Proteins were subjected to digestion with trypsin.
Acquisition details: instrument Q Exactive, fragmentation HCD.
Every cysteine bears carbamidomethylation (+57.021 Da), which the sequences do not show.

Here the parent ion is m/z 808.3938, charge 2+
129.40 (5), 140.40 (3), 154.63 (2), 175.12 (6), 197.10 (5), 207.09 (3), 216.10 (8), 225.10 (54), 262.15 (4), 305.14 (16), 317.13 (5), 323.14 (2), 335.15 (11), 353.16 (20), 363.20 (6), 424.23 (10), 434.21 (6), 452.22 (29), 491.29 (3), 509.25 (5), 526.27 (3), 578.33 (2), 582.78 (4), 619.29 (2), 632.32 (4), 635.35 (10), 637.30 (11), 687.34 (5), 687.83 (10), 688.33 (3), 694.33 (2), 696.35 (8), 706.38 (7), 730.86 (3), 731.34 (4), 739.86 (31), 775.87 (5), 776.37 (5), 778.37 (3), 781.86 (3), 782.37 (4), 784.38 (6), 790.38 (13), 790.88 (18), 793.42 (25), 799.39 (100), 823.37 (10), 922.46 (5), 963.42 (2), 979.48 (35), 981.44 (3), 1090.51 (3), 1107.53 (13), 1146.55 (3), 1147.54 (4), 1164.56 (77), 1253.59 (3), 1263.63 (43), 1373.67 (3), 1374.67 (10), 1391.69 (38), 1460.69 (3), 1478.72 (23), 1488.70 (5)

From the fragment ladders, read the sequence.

Precursor (2+) at m/z 808.3938: neutral mass 1614.773 Da.

From the C-terminus, the y series, with water plus one proton (19.018) as its origin:
y1 175.12: +156.10 = R
y2 262.15: +87.03 = S
y3 363.20: +101.05 = T
y4 491.29: +128.09 = K
y5 578.33: +87.04 = S
y6 635.35: +57.02 = G
y7 706.38: +71.03 = A
y8 793.42: +87.04 = S
y9 922.46: +129.04 = E
y10 979.48: +57.02 = G
y11 1107.53: +128.05 = Q
y12 1164.56: +57.03 = G
y13 1263.63: +99.07 = V
y14 1391.69: +128.06 = Q
y15 1478.72: +87.03 = S
End of the y ladder to MH+: 137.06 = H

b ladder from the N-terminus, baseline proton = 1.007:
b2 225.10: +224.09 = perhaps H + S (order unknown)
b3 353.16: +128.06 = Q
b4 452.22: +99.06 = V
b5 509.25: +57.03 = G
b6 637.30: +128.05 = Q
b7 694.33: +57.03 = G
b8 823.37: +129.04 = E
b10 981.44: +158.07 = perhaps A + S, or G + T (order unknown)
b ion 1253.59: +272.15 = residues not identified by this step
MH+ - H2O - last b ion: 344.18 = residues not identified by this step

We match the spectrum to HSQVGQGESAGSKTSR, calculated mass 1614.771 Da.

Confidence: 99%
Identified fragments: 799.39 -> precursor-H2O++, 1164.56 -> y(12), 225.10 -> b(2), 1263.63 -> y(13), 1391.69 -> y(14), 979.48 -> y(10), 739.86 -> y(15)++, 452.22 -> b(4), 793.42 -> y(8), 1478.72 -> y(15), 353.16 -> b(3), 1107.53 -> y(11), 335.15 -> b(3)-H2O, 637.30 -> b(6), 635.35 -> y(6), 1374.67 -> y(14)-NH3, 424.23 -> a(4), 823.37 -> b(8), 687.83 -> y(14)-NH3++, 696.35 -> y(14)++, 216.10 -> int SQ, 706.38 -> y(7), 175.12 -> y(1), 434.21 -> b(4)-H2O, 363.20 -> y(3), 922.46 -> y(9), 509.25 -> b(5), 197.10 -> a(2), 687.34 -> y(14)-H2O++, 1147.54 -> y(12)-NH3, 632.32 -> y(13)++, 731.34 -> y(15)-NH3++, 262.15 -> y(2), 582.78 -> y(12)++, 981.44 -> b(10), 730.86 -> y(15)-H2O++, 491.29 -> y(4), 207.09 -> b(2)-H2O, 1090.51 -> y(11)-NH3, 1373.67 -> y(14)-H2O, 1253.59 -> b(13), 1146.55 -> y(12)-H2O, 619.29 -> b(6)-H2O, 694.33 -> b(7), 578.33 -> y(5), 963.42 -> b(10)-H2O